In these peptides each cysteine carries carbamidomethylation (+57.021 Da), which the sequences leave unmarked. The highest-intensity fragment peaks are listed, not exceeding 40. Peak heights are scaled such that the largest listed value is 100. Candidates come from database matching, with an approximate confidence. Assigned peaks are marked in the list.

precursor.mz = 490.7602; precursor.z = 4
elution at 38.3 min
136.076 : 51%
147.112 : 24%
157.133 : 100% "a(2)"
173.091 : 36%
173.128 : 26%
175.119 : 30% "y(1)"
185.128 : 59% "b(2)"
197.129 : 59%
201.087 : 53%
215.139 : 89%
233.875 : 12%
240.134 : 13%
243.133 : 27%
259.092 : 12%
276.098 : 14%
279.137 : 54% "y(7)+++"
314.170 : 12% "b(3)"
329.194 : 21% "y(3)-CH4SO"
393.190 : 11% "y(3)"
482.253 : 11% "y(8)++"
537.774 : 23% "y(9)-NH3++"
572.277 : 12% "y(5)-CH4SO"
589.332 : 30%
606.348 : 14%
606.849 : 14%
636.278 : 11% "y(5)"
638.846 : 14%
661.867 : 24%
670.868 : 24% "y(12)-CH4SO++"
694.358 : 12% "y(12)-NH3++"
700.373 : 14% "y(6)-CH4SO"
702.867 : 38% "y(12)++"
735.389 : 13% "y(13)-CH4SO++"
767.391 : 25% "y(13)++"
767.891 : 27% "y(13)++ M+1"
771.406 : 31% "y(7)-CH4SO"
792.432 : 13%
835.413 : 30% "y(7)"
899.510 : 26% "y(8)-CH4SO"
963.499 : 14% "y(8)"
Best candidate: LAELEEALQKAKQDM[Oxidation]AR, probability 99%
Formula: C82H142N24O29S
Calculated monoisotopic mass: 1959.0095 Da
Mass error: +1.1 ppm
Backbone bonds with an ion: 9 of 16
Protein: Keratin, type II cytoskeletal 5 (KRT5, P13647)
Residues: 432-448
Taxon: Homo sapiens

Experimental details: Organism of origin: Homo sapiens. Conditions of this sample: material: lung tissue; clinical group: lung squamous cell carcinoma tumor; method: label-free LC-MS/MS, Q Exactive, basic reversed-phase fractionation; fraction: bRPLC fraction 04. Digestion enzyme: trypsin. How were the ions fragmented? By HCD.